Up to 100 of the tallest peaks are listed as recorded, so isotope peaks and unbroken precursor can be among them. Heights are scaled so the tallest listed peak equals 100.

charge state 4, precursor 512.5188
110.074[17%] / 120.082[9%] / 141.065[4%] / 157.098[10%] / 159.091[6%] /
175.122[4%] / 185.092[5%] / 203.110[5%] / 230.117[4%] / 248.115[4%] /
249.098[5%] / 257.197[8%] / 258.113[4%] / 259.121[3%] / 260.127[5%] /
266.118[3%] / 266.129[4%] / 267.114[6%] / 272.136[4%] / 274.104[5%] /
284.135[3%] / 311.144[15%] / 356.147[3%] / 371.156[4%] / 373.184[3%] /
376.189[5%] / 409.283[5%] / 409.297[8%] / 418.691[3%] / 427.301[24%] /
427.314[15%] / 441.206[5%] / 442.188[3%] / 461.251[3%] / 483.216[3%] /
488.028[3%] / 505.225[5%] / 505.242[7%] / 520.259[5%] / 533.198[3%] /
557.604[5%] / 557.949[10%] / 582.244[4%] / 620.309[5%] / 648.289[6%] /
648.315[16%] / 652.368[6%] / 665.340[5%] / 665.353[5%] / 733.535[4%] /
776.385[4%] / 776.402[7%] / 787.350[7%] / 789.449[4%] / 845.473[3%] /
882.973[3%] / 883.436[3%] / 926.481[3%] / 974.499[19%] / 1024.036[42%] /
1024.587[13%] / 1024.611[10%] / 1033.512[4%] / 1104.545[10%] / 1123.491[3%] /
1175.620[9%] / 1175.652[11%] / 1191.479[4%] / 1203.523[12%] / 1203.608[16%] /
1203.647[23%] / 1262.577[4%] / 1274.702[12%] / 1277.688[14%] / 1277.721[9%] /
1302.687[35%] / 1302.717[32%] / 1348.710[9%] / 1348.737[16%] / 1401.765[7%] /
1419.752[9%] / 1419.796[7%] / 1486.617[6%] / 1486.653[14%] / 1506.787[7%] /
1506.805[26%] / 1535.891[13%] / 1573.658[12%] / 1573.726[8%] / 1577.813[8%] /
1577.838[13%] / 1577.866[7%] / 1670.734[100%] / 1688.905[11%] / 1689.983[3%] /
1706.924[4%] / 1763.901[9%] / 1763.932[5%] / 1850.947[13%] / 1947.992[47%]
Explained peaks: y1 = 175.122, y3 = 376.189, y4 = 505.242, y7 = 845.473, y10 = 1277.688, y11 = 1348.737, y12 = 1419.752, y13 = 1506.805, y14 = 1577.838, y16 = 1763.901, y17 = 1850.947, y18 = 1947.992, y18(2+) = 974.499, y12-18 = 1401.765, y15-18 = 1688.905, prec(2+) = 1024.036, internal SGE = 274.104, internal PSGE = 371.156, immonium F = 120.082
Sequence: VPSGEASAAFERLVKENSR (prob. 99%)
Elemental formula: C87H143N27O30; Calculated monoisotopic mass: 2046.0494 Da; Precursor error: -1.6 ppm; Intensity explained: 27%; Backbone bonds with an ion: 12 of 18; Source protein: TNFAIP3-interacting protein 1 (TNIP1, Q15025); Stretches of unproven order: G4-E5, F10-R12, L13-K15, N17-S18

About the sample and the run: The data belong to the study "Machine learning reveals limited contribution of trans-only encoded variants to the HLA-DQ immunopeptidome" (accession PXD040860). The biological material was derived from Homo sapiens. Experimental condition: run type: fraction series; strain: IHW09072; material: HLA-homozygous B lymphoblastoid cells; medium: RPMI with 15% fetal bovine serum and sodium pyruvate; extract: HLA-DQ-bound peptides (SPVL3 antibody affinity eluate); fraction: RP-HPLC fraction 22. These are peptides measured without any protease digest. MS instrument: TripleTOF 5600.